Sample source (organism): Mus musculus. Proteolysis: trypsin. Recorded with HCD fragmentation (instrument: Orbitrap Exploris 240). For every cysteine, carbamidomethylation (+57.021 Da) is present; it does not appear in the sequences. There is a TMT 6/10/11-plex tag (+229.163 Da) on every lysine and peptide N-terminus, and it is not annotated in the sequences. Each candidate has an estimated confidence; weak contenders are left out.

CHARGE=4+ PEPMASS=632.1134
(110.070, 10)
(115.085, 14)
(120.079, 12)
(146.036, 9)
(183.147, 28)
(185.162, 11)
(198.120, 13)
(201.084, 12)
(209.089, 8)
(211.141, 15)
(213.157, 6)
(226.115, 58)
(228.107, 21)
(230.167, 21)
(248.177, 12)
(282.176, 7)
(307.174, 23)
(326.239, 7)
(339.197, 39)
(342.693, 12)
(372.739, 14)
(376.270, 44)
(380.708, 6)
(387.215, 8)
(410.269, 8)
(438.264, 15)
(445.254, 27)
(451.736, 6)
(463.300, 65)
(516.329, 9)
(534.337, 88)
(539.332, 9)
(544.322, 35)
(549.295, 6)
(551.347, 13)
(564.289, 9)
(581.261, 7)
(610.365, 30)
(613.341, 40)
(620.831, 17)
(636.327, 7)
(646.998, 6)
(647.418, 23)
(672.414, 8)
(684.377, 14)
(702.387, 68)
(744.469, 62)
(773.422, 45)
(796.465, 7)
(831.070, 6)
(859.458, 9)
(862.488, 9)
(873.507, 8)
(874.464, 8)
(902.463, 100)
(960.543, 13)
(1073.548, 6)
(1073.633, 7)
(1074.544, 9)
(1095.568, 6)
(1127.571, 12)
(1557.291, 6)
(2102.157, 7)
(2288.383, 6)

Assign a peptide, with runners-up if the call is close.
{"SGAVSAAEPQLVLLSEPLASK": "99%"}

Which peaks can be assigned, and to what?
183.147	PL-CO internal
185.162	LV-CO internal
198.120	PQ-CO internal
201.084	AE internal
211.141	PL internal
213.157	LV internal
226.115	PQ internal
230.167	cleaved tag
282.176	PLA internal
326.239	LVL internal
339.197	PQL internal
372.739	y5(2+)
376.270	y1
438.264	PQLV internal
445.254	b3
463.300	y2
516.329	y3-H2O
534.337	y3
544.322	b4
551.347	PQLVL internal
613.341	b5-H2O
647.418	y4
684.377	b6-H2O
702.387	b6
744.469	y5
773.422	b7
873.507	y6
874.464	a8
902.463	b8
960.543	y7
1073.633	y8
1127.571	b10

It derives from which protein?
Protein ELFN1 (Elfn1, Q8C8T7), residues 587 to 607.

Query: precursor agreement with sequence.
The m/z calculates to 632.1202, so the error is -10.8 ppm.

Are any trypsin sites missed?
Zero missed sites.